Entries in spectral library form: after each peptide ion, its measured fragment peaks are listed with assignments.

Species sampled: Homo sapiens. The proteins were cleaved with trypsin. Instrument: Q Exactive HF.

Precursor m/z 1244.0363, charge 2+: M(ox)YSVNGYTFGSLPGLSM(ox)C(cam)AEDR
```
175.12 14 y1
204.09 5
276.17 4
283.11 15 a2
290.15 8 y2
311.11 25 b2
335.14 5 int(NGY)
380.12 14 b3-H2O
381.12 5
398.14 8 b3
419.19 6 y3
479.20 11 b4-H2O
490.22 4 y4
587.25 4
604.26 4
611.25 6 b5
633.23 5 y5-NH3
650.26 11 y5
651.25 9 b6-NH3
668.27 4 b6
764.36 10
797.29 4 y6
820.32 9 y7-CH4SO
884.32 16 y7
914.38 6 b8-H2O
970.46 4
978.36 4
990.44 5 y9-CH4SO
1023.04 7
1023.56 15
1047.48 5
1054.43 6 y9
1087.48 58 y10-CH4SO
1133.47 6 y10-H2O
1134.50 7
1137.48 5
1151.48 100 y10
1200.57 8 y11-CH4SO
1203.53 4
1264.56 14 y11
1279.72 11
1287.59 5 y12-CH4SO
1334.63 6
1344.62 12 y13-CH4SO
1345.61 9
1351.59 7 y12
1385.71 8
1387.71 5
1408.62 24 y13
1491.69 10 y14-CH4SO
1555.68 11 y14
1592.74 14 y15-CH4SO
1594.69 7
1629.81 8
1630.84 5
1656.72 16 y15
1716.87 5
1796.95 5
1799.89 5
1812.83 5
1820.78 5 b17-NH3
1876.82 8 y17
1926.84 6
1990.85 10 y18
```
Confidence: confident